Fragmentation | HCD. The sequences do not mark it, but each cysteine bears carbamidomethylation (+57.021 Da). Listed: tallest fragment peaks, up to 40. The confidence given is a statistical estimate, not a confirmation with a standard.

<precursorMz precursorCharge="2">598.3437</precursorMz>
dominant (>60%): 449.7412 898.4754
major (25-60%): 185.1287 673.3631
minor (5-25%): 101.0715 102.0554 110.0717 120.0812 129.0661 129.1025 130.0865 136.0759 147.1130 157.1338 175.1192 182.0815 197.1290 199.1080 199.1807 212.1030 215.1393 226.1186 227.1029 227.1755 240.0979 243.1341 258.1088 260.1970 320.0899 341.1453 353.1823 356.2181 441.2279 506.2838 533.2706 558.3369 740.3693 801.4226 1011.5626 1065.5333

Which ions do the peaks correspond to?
{"101.07": "imm(Q)", "157.13": "a2", "175.12": "y1", "185.13": "b2", "226.12": "internal PQ", "341.15": "internal PQD", "441.23": "y8-NH3++", "449.74": "y8++", "506.28": "y9++", "558.34": "y5", "673.36": "y6", "801.42": "y7", "898.48": "y8", "1011.56": "y9"}

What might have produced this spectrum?
1) LALPQDLQAAR	0.99

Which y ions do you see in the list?
y1, y5, y6, y7, y8 and y9.

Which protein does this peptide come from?
Claudin-3 (CLDN3, O15551), residues 70 to 80 (shared; other genes: 4).

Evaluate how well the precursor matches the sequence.
Against the calculated m/z of 598.3433, the error is +0.6 ppm.